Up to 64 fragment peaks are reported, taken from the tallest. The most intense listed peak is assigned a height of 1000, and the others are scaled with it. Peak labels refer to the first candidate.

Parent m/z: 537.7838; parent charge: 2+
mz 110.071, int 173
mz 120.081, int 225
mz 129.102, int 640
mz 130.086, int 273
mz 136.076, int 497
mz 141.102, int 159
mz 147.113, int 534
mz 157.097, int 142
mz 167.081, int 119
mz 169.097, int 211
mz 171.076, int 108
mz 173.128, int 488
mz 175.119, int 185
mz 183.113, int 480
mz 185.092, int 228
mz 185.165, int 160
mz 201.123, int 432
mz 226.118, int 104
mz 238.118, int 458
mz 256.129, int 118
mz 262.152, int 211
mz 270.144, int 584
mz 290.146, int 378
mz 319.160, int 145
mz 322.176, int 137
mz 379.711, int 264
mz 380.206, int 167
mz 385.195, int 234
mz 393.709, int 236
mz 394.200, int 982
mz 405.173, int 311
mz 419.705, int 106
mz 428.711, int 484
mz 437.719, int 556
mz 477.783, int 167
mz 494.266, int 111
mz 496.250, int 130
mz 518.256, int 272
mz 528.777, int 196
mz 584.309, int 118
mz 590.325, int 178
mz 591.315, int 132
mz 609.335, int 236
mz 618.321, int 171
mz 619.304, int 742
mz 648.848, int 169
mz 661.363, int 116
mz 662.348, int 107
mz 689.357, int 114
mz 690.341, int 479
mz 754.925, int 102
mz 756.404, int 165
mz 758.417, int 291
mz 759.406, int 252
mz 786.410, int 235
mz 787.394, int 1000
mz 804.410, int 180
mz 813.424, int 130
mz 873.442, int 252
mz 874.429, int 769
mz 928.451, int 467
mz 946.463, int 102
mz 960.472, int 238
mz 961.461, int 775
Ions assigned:
- y1, 147.113
- y3, 319.160
- y7++, 437.719
- y8++, 494.266
- b2, 201.123
- b4, 496.250
- b5, 609.335
- b6, 756.404
- b7, 813.424
- b8, 928.451
- y1-H2O, 129.102
- y1-NH3, 130.086
- y6-H2O, 662.348
- b2-H2O, 183.113
- a2, 173.128
- prec-H2O++, 528.777
- Imm-H, 110.071
- Imm-F, 120.081
Assignment: SLH[Carbamidomethyl]TLFGDK, probability 0.75
Measured neutral mass: 1073.553 Da

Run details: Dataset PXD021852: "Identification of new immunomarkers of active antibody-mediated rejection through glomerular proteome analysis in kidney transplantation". The sample under study is from Homo sapiens. Conditions of this sample: material: laser-microdissected glomeruli from FFPE kidney allograft biopsy. Cleaved with trypsin. Instrument of acquisition: Orbitrap Fusion Lumos.